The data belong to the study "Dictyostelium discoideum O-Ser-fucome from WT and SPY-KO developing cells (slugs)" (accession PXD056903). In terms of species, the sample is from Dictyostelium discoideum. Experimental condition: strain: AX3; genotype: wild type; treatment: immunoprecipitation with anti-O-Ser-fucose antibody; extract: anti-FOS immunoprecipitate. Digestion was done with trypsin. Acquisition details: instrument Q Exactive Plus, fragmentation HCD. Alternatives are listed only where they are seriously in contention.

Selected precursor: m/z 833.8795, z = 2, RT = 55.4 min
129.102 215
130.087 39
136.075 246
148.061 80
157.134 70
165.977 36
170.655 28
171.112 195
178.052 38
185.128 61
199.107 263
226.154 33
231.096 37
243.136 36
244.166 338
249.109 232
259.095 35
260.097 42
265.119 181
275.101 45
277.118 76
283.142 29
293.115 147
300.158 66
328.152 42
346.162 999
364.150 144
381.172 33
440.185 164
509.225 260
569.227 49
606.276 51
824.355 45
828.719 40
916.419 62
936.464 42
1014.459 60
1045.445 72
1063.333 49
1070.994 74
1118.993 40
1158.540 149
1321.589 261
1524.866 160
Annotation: 148.061 -> y1 | 249.109 -> y2 | 346.162 -> y3 | 509.225 -> y4 | 293.115 -> b2 | 364.150 -> b3 | 606.276 -> b5 | 916.419 -> b7 | 1045.445 -> b8 | 1158.540 -> b9 | 1321.589 -> b10 | 231.096 -> y2-H2O | 328.152 -> y3-H2O | 275.101 -> b2-H2O | 265.119 -> a2 | 157.134 -> internal AI-CO | 171.112 -> internal PT-CO | 185.128 -> internal AI | 199.107 -> internal PT | 243.136 -> internal IE | 277.118 -> internal FE | 440.185 -> internal EYF | 569.227 -> internal EYFE | 136.075 -> Y immonium
Peptide call: EYAIEYFEIYPTE
Assignment confidence: very high
Runners-up: none
Molecular formula: C80H107N13O26 | Precursor error: -0.3 ppm | Protein: Calcium-binding protein 4b (cbpD2, Q9GYD9) | Residues: 150-162 | Species: Dictyostelium discoideum